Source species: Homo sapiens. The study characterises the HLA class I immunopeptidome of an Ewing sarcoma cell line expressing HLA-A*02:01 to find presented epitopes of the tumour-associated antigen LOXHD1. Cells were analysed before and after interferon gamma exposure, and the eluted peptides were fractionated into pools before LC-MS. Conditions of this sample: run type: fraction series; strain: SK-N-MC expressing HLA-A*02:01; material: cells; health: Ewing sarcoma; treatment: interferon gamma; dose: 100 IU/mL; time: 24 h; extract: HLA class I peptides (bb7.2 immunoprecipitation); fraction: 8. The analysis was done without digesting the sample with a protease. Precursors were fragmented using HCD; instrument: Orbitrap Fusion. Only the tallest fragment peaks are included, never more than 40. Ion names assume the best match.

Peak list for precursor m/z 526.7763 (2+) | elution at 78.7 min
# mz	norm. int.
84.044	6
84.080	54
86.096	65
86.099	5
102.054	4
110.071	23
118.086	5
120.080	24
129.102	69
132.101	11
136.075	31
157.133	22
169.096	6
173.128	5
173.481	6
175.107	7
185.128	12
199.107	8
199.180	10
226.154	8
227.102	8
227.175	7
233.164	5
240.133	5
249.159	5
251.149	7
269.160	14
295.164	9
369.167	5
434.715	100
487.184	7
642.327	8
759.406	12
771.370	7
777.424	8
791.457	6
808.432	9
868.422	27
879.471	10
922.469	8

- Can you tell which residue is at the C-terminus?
  Leucine or isoleucine (L/I)

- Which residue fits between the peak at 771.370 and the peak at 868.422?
  Gap 97.052: proline (P), residue mass 97.053.

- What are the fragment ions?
  132.101 [y1 +L], 269.160 [y2 +H], 642.327 [y5 +MEI], 771.370 [y6 +E], 868.422 [y7 +P], 434.715 [y7++], 185.128 [b2 +AL], 251.149 [y2-H2O], 157.133 [a2], 199.107 [internal PE-CO], 227.102 [internal PE], 487.184 [internal PEME], 84.044 [E-H2O immonium], 86.096 [L/I immonium], 102.054 [E immonium], 110.071 [H immonium]

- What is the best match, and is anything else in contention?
  ALPEMEIHL - very strong, 99%

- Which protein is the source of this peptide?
  Heat shock protein 75 kDa, mitochondrial (TRAP1, Q12931), residues 137 to 145.

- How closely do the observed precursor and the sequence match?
  Calculation gives m/z 526.7759, hence an error of +0.8 ppm.

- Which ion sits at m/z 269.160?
  m/z 269.160 is assigned as y2, that is, the last 2 residues (HL), charge 1+.

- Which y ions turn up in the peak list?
  y1, y2, y5, y6 and y7.